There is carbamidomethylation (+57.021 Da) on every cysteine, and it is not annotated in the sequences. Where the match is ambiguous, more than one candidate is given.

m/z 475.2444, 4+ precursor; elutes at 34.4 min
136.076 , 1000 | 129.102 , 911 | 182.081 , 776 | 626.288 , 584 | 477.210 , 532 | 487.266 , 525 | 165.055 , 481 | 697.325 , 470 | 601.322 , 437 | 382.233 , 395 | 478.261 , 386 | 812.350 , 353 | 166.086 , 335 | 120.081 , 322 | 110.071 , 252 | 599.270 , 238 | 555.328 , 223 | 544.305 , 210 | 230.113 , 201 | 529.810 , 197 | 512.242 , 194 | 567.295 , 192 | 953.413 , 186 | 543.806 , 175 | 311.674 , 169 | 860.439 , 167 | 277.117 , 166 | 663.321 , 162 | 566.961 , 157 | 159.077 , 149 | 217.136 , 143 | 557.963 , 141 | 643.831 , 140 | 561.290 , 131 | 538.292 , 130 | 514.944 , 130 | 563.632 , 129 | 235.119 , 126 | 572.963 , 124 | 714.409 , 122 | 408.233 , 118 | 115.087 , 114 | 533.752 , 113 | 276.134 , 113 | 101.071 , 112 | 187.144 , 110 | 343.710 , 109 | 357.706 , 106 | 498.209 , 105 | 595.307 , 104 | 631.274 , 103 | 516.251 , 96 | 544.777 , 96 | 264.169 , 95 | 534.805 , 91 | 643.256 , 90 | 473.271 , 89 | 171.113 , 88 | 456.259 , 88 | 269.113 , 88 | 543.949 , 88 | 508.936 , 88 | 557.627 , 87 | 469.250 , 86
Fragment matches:
  182.081 y1 +Y
  269.113 y2 +S
  512.242 y4 +RS
  626.288 y5 +N
  697.325 y6 +A
  812.350 y7 +D
  171.113 b2 +IG
  714.409 b6
  357.706 b6^2+
  408.233 b7^2+ +T
  487.266 b9^2+ +GT
  543.806 b10^2+ +L
  601.322 b11^2+ +D
  514.944 b14^3+ +ANR
  543.949 b15^3+ +S
  572.963 b16^3+ +S
  235.119 b4-H2O^2+
  478.261 b9-H2O^2+
  534.805 b10-H2O^2+
  159.077 internal TG
  544.305 internal CRKV
  136.076 imm(Y)
Leading candidate: IGCRKVTGTLDANRSSY
Probability: 0.99
Mods: only the fixed ones
Monoisotopic mass: 1896.9476 Da
Mass error: +0.5 ppm
Intensity explained: 45%
Cleavages seen: 11 of 16
From protein: Fascin (FSCN1, Q16658)
Location: 395-411
Measured neutral mass: 1896.948 Da

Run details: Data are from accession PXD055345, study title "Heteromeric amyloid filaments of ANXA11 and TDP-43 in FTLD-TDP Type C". Source organism: Homo sapiens. Conditions of this sample: material: prefrontal cortex, sarkosyl-insoluble filament extract; clinical group: FTLD-TDP type C; extract: sarkosyl-insoluble, chymotrypsin digest; fraction: 4. Peptides were generated by digestion with chymotrypsin. Data were collected with HCD fragmentation on Q Exactive Plus.